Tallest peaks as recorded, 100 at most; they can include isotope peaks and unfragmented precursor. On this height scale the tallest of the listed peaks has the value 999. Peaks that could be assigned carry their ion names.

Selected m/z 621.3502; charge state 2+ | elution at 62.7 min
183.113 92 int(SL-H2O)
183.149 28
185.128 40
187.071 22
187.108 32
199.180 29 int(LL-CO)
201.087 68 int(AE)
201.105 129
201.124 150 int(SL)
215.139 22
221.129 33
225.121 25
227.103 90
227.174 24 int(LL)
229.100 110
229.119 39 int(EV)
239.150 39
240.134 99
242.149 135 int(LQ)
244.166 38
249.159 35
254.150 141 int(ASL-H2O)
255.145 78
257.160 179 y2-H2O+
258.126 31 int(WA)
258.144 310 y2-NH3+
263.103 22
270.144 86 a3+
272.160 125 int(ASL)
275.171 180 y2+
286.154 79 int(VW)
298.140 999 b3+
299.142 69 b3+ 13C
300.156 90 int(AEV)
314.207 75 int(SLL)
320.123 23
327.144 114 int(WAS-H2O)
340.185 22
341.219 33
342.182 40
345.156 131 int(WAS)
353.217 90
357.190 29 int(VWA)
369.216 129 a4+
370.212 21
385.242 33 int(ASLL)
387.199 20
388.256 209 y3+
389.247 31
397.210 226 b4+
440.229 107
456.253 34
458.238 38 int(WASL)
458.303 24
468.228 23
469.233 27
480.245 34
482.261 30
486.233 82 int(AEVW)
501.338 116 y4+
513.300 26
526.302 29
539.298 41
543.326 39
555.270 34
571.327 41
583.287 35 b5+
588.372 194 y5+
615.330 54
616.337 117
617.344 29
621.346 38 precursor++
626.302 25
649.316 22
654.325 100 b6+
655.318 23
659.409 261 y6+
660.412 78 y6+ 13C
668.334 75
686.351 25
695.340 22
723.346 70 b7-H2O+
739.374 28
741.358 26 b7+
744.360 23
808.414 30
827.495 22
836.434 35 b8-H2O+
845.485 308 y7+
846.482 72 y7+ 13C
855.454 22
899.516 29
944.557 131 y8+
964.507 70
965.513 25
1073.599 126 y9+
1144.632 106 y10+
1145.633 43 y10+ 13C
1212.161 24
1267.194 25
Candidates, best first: {"PAEVWASLLQK": 0.99}
PTMs: none | Elemental formula: C58H92N14O16 | Precursor error: +3.4 ppm | Bonds covered: 9 of 10 | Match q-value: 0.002

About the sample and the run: Sample origin: Leishmania mexicana MHOM/GT/2001/U1103. Experimental condition: strain: MHOM/GT/2001/U1103 Cas9 T7; material: flagellar skeletons (axonemes) of promastigotes; genotype: parental (Cas9 T7); extract: detergent- and salt-insoluble flagellar skeleton fraction. Proteolysis was carried out with trypsin. MS/MS on Q Exactive, fragmentation by HCD.